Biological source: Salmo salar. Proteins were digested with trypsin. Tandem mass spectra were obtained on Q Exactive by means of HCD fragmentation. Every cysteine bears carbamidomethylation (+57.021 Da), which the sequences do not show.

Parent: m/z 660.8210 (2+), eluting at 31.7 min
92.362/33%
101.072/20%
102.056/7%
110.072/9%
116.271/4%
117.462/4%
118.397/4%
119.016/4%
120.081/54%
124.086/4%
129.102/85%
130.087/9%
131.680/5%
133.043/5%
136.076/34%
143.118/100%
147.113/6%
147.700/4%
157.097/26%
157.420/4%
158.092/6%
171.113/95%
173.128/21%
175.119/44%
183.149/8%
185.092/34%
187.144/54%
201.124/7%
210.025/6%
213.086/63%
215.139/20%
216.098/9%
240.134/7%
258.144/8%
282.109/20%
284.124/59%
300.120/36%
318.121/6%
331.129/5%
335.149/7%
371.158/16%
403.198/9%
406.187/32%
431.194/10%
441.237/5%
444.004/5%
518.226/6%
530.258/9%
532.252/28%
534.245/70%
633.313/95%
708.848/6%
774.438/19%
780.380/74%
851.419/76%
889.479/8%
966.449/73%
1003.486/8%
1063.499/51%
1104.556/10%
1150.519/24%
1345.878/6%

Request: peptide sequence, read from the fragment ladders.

In neutral form, the 2+ precursor at m/z 660.8210 has a mass of 1319.627 Da.

Reading from the C-terminal end, the y series starts at water plus a proton (19.018):
y1 175.119: +156.101 = R
y2 335.149: +160.030 = C(+57.02)
y3 406.187: +71.038 = A
y4 534.245: +128.058 = Q
y5 633.313: +99.068 = V
y6 780.380: +147.067 = F
y7 851.419: +71.039 = A
y8 966.449: +115.030 = D
y9 1063.499: +97.050 = P
Step from the final y ion to the whole peptide (MH+): 257.14 = possibly A + W, or E + K, or R + T

b series from the N-terminal end, starting value H+ (1.007):
b2 171.113: +170.106 = possibly A + V, or G + L/I
b3 258.144: +87.031 = S

So far the sequence reads [170.106]SPDAFVQACR, with masses in place of the unread parts.

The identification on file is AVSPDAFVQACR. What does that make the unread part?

The gap of 170.106 is AV, calculated 170.106.
Its calculated mass is 1319.629 Da, and the precursor gives 1319.627.

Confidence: very strong, 99%
Peaks accounted for: imm(Q) at 101.07, imm(F) at 120.08, imm(C(cam)) at 133.04, a2 at 143.12, int(SP-CO) at 157.10, y1-NH3 at 158.09, b2 at 171.11, y1 at 175.12, int(SP) at 185.09, int(PD) at 213.09, b3-H2O at 240.13, b3 at 258.14, int(SPD-H2O) at 282.11, int(PDA) at 284.12, int(SPD) at 300.12, y2-NH3 at 318.12, y2 at 335.15, int(SPDA) at 371.16, y3 at 406.19, int(PDAF) at 431.19, int(PDAFV) at 530.26, y9(2+) at 532.25, y4 at 534.25, y5 at 633.31, y6 at 780.38, y7 at 851.42, y8 at 966.45, y9 at 1063.50